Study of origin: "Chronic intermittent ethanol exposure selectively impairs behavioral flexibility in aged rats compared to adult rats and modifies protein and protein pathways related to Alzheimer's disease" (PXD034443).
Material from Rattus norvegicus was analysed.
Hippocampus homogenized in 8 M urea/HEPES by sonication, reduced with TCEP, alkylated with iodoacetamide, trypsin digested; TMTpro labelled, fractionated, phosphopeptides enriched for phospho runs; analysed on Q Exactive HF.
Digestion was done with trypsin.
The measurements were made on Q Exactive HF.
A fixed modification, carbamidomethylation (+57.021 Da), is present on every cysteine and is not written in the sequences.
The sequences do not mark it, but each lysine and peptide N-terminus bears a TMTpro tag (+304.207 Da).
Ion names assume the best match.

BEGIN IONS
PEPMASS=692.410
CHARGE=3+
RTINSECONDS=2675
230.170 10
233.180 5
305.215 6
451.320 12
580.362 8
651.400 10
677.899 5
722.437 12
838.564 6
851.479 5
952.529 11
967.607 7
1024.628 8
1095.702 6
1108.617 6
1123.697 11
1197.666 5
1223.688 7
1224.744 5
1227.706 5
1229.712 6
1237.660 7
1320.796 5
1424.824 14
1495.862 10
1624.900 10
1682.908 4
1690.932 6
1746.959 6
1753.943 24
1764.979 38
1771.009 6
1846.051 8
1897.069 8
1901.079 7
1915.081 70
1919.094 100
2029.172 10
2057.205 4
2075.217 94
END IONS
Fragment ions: 451.32 [y1], 580.36 [y2], 651.40 [y3], 722.44 [y4], 851.48 [y5], 952.53 [y6], 1108.62 [y8], 1237.66 [y9], 838.56 [b2], 967.61 [b3], 1024.63 [b4], 1123.70 [b5], 1224.74 [b6], 1424.82 [b8], 1495.86 [b9], 1624.90 [b10], 1095.70 [a5], 2075.22 [parent], 305.22 [tag ion]
Hits: {"TKQ(deam)GVTEAAEK": "almost certain"}
Calculated monoisotopic mass: 2074.2092 Da
Share of listed intensity explained: 42%
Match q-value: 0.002
Observed mass: 2074.208 Da
Residues the ladder does not order: T1-K2